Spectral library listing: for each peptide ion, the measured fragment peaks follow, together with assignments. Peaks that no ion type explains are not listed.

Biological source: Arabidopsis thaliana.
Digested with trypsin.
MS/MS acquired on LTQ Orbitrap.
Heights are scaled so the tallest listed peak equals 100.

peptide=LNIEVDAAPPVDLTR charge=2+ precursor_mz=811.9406
[175.119:2.4] (y1); [200.139:4.5] (a2); [211.108:3.5] (b2-17)
[228.134:29.1] (b2); [243.133:4.5] (internal IE); [341.217:9.0] (b3)
[357.177:6.4] (internal NIE); [389.250:5.4] (y3); [425.239:4.2] (internal PVDL)
[453.233:3.1] (b4-17); [456.247:5.8] (internal NIEV); [470.262:8.7] (b4)
[504.277:2.8] (y4); [700.406:4.2] (y6); [755.397:6.0] (b7)
[797.451:100.0] (y7); [809.403:3.5] (b8-17); [868.487:25.8] (y8)
[939.523:14.6] (y9); [1054.551:36.5] (y10); [1153.618:16.3] (y11)
[1282.652:8.5] (y12)
Probability correct: 99%